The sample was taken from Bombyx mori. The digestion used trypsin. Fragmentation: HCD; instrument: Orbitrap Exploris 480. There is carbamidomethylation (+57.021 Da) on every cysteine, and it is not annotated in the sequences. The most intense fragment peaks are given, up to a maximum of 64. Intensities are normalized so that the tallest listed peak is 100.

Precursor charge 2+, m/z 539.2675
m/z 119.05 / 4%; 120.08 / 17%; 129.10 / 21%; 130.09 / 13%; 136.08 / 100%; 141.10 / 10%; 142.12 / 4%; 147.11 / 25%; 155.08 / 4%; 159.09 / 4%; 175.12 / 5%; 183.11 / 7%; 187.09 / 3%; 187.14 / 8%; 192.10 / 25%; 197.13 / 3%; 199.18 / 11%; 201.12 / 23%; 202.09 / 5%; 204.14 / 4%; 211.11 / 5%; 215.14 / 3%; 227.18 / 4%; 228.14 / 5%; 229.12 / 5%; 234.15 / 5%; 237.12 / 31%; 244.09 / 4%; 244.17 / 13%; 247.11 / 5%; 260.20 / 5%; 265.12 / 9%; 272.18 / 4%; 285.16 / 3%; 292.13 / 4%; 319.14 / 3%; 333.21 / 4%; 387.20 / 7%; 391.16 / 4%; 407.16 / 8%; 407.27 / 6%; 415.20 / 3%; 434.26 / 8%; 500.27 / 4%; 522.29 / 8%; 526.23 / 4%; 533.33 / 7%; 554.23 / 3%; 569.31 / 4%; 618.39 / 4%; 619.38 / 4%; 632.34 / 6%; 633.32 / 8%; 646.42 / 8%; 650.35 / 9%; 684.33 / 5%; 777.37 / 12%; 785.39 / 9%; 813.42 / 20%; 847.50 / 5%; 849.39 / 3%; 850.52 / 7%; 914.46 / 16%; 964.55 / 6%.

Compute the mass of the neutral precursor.
With 1.00728 as the proton mass, (m/z − 1.00728) × 2 = 1076.520 Da.

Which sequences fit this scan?
YTYQDFLK [very strong, 99%]

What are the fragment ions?
120.08 = Imm-F; 129.10 = y1-18; 130.09 = y1-17; 136.08 = Imm-Y; 147.11 = y1; 237.12 = a2; 244.09 = internal-QD; 247.11 = b2-18; 260.20 = y2; 265.12 = b2; 292.13 = internal-YQ; 391.16 = internal-QDF; 407.16 = internal-YQD; 407.27 = y3; 522.29 = y4; 554.23 = internal-YQDF; 632.34 = y5-18; 650.35 = y5; 813.42 = y6; 914.46 = y7
Likely co-fragmented peptide: INGFLVTVSK, charge 2, m/z 539.32; its peaks: 228.14 = b2; 234.15 = y2; 285.16 = b3; 333.21 = y3; 434.26 = y4; 533.33 = y5; 646.42 = y6; 964.55 = y9